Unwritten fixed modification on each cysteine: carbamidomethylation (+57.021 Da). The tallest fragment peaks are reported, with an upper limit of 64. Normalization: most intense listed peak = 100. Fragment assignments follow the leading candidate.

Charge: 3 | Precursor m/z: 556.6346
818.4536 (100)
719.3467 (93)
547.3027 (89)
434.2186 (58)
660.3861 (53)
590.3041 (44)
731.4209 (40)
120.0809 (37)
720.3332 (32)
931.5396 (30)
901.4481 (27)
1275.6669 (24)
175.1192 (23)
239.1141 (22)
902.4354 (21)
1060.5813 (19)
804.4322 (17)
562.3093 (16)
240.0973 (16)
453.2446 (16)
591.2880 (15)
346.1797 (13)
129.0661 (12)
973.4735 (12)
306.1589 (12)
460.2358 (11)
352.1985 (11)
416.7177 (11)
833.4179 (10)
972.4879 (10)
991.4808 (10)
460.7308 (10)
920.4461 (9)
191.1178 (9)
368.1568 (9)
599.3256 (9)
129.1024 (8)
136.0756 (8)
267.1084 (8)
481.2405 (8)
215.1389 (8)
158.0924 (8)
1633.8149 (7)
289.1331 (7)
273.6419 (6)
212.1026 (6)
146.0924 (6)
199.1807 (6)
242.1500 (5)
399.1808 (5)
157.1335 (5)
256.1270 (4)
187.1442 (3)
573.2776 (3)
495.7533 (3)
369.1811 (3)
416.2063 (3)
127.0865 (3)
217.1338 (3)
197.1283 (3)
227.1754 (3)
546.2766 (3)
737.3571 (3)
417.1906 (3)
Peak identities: y7 at 818.4536; b6-H2O at 719.3467; y4 at 547.3027; y3 at 434.2186; y5 at 660.3861; b5-H2O at 590.3041; y6 at 731.4209; b6-NH3 at 720.3332; y8 at 931.5396; y1 at 175.1192; b2-H2O at 239.1141; y9 at 1060.5813; b2-NH3 at 240.0973; b4-H2O at 453.2446; b5-NH3 at 591.2880; y2 at 306.1589; b8-H2O++ at 460.2358; b3-H2O at 352.1985; b7-H2O++ at 416.7177; b7-NH3 at 833.4179; b9-NH3 at 991.4808; b8-NH3++ at 460.7308; b8-NH3 at 920.4461; internal THE at 368.1568; y10++ at 599.3256; internal HE at 267.1084; internal LTHE at 481.2405; internal LT at 215.1389; y1-NH3 at 158.0924; y2-NH3 at 289.1331; internal LL-CO at 199.1807; internal QL at 242.1500; internal LT-CO at 187.1442; b9-H2O++ at 495.7533; b6++ at 369.1811; y3-H2O at 416.2063; internal LT-H2O at 197.1283; internal LL at 227.1754; b6 at 737.3571; y3-NH3 at 417.1906
Ranking:
- QQLTHEISALLQMR - 99%
Modifications: none
Monoisotopic mass: 1666.8825 Da
Precursor error: -0.3 ppm
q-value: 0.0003
Protein: legumain (NEMVEDRAFT_v1g233595, A7STU6)
Position in protein: 344-357
Organism: Nematostella vectensis
Stretches of unproven order: Q1-T4

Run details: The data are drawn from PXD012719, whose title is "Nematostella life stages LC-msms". Organism(s): Nematostella vectensis. Protease: trypsin. Spectra were acquired on Q Exactive. Fragment peaks have been charge-reduced to 1+ wherever their charge could be determined.